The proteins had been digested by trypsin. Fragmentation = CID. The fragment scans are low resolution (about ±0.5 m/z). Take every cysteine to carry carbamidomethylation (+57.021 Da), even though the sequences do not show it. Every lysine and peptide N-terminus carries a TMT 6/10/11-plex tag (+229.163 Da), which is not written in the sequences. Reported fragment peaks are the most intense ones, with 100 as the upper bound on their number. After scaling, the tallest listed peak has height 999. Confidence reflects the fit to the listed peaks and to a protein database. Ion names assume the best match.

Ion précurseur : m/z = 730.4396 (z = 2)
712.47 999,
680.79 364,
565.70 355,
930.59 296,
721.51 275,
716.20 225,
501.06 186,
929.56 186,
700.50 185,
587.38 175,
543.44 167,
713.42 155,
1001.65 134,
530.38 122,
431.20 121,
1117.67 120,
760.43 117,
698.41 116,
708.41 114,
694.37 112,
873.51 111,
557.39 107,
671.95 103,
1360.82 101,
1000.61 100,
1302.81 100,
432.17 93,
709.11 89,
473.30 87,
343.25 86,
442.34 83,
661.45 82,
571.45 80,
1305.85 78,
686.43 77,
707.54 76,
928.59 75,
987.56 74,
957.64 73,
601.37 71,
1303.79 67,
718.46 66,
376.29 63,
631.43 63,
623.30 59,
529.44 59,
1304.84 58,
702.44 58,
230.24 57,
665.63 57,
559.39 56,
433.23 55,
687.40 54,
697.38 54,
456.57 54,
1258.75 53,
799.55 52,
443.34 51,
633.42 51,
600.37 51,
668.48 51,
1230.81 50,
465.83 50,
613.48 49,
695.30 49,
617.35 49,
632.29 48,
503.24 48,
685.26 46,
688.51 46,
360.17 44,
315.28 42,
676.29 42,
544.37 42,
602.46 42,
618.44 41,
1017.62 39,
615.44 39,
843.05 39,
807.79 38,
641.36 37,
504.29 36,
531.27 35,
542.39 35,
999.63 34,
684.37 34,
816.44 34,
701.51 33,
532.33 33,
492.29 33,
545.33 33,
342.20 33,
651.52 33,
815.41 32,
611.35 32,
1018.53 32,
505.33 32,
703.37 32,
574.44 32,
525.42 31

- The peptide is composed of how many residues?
  It has 10 residues.

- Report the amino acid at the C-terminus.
  Lysine, i.e. K.

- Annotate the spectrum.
  * 376.29 = y1
* 473.30 = y2
* 530.38 = y3
* 587.38 = y4
* 700.50 = y5
* 799.55 = y6
* 957.64 = y8
* 1117.67 = y9
* 559.39 = y9^2
* 343.25 = b1
* 503.24 = b2
* 661.45 = b4
* 760.43 = b5
* 873.51 = b6
* 930.59 = b7
* 987.56 = b8
* 542.39 = b3-H2O
* 315.28 = a1
* 633.42 = a4
* 721.51 = precursor-H2O^2
* 531.27 = y3 isotope
* 701.51 = y5 isotope

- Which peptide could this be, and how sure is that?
  LCGTVLGGPK
Confidence: 0.99

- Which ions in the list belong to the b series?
  b1, b2, b4, b5, b6, b7 and b8.

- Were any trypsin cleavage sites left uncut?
  None present.

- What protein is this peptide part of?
  Cathepsin B (Ctsb, P10605), residues 58 to 67.

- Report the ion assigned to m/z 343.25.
  The identity of the m/z 343.25 peak is b1: the first residue (L), charge 1+.